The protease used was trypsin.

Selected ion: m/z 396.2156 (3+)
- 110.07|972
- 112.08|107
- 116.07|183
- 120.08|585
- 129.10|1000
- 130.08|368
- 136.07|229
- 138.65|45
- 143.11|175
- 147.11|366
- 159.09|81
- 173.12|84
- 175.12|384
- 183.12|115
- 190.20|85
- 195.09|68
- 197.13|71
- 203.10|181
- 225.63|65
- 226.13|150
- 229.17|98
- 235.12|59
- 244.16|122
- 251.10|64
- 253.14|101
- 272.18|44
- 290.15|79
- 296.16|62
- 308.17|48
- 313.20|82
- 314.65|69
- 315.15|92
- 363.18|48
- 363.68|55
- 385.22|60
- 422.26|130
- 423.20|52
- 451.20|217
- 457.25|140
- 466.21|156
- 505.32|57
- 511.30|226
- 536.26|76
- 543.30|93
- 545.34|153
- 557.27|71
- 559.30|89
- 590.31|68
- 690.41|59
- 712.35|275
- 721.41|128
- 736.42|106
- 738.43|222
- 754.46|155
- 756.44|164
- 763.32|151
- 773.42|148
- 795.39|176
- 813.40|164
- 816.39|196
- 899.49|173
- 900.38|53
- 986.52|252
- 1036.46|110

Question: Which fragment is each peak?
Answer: imm H = 110.07, b2-NH3++ = 120.08, y1 = 147.11, b6 = 712.35, b7-H2O = 795.39, b7 = 813.40, b3 = 313.20, y5 = 590.31, b4++ = 225.63

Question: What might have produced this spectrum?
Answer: RVGHFDTLNK, probability 0.99

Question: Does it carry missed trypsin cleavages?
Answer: Uncut after R1; total 1.

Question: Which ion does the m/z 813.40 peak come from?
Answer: That's b7 at m/z 813.40, in other words the first 7 residues (RVGHFDT), charge 1+.